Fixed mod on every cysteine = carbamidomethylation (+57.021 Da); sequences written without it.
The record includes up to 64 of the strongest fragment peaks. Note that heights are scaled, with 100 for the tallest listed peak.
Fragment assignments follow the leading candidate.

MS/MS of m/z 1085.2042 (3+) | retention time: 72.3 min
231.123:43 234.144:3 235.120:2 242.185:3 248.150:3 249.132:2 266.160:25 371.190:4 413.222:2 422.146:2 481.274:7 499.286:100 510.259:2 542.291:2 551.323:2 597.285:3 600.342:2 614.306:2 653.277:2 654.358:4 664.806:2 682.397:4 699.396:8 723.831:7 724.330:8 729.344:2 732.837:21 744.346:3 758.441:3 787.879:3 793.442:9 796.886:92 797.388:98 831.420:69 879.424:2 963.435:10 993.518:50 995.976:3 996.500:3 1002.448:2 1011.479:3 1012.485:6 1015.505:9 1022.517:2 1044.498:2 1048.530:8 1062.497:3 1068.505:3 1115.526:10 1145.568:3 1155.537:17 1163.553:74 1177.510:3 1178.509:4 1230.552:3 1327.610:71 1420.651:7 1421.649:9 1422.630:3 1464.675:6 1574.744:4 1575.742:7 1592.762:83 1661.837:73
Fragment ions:
y2 +SK: 234.144
y4 +EF: 510.259
y5 +S: 597.285
y6 +F: 744.346
y9 +SVN: 1044.498
y10 +A: 1115.526
y11 +D: 1230.552
y12 +P: 1327.610
y13 +H: 1464.675
y13^2+: 732.837
y14 +K: 1592.762
y14^2+: 796.886
y17^2+ +HKK: 993.518
b13: 1661.837
b13^2+: 831.420
y13-H2O^2+: 723.831
y13-NH3^2+: 724.330
y14-H2O: 1574.744
y14-NH3: 1575.742
y14-H2O^2+: 787.879
internal HP: 235.120
internal HK: 266.160
y14^2+ M+1: 797.388
Peptide call: AFFVQTCREEHKKKHPDASVNFSEFSK (prob. 0.90)
Modified residues: only the fixed ones
Formula: C145H217N41O43S
Precursor mass error: +4.1 ppm
Cleavages seen: 11 of 26
Protein: High mobility group protein B1 (HMGB1, P09429)
Neutral mass: 3252.591 Da

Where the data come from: The sample derives from Homo sapiens. Experimental condition: strain: K562; treatment: none (nuclear proteome); extract: nuclear extract, FASP digest; method: label-free, SAX fractionation; fraction: SAX pH 8. Which fragmentation method? HCD.